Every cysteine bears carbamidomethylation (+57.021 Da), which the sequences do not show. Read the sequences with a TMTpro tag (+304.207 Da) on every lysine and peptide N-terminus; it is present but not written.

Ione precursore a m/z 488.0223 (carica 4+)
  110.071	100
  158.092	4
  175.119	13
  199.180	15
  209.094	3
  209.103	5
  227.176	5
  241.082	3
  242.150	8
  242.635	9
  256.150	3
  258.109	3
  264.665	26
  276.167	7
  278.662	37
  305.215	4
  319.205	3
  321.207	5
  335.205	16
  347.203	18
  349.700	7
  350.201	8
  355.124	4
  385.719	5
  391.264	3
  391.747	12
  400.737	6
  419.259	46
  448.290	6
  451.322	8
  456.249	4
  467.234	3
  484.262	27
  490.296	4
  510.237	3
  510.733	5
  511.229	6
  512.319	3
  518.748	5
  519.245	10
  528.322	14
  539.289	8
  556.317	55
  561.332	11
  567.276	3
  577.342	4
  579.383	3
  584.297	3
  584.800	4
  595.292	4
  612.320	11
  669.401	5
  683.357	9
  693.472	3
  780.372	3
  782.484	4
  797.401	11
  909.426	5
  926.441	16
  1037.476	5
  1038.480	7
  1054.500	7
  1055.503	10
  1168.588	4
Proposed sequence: NHIILQENAQHATR
Match confidence: 0.99
Mods: only the fixed ones; Elemental formula: C77[13C]7H138N26[15N]2O25; Precursor mass error: +1.9 ppm; Bond coverage: 13 of 13; Protein's organism: Homo sapiens; Measured neutral mass: 1948.060 Da; Order taken from the database: none
Interpreted peaks: {"175.119": "y1", "276.167": "y2", "347.203": "y3", "484.262": "y4", "242.635": "y4²⁺", "612.320": "y5", "683.357": "y6", "797.401": "y7", "926.441": "y8", "1054.500": "y9", "584.297": "y10²⁺", "419.259": "b1", "556.317": "b2", "278.662": "b2²⁺", "669.401": "b3", "335.205": "b3²⁺", "782.484": "b4", "391.747": "b4²⁺", "448.290": "b5²⁺", "512.319": "b6²⁺", "158.092": "y1-NH3", "467.234": "y4-NH3", "595.292": "y5-NH3", "780.372": "y7-NH3", "909.426": "y8-NH3", "1037.476": "y9-NH3", "518.748": "y9-H2O²⁺", "519.245": "y9-NH3²⁺", "539.289": "b2-NH3", "391.264": "a1", "528.322": "a2", "199.180": "internal-II-CO", "209.103": "internal-HA", "227.176": "internal-II", "242.150": "internal-LQ", "258.109": "internal-QE", "110.071": "immonium H", "305.215": "whole tag", "584.800": "y10²⁺ iso1", "1038.480": "y9-NH3 iso1"}

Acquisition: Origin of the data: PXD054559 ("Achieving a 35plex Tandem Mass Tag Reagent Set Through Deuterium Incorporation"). The sample derives from Homo sapiens. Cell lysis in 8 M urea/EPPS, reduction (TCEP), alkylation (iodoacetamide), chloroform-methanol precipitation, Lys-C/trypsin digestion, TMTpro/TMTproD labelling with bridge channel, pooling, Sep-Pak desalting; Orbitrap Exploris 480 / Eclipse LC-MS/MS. The enzyme used for digestion was trypsin. Fragmented using HCD.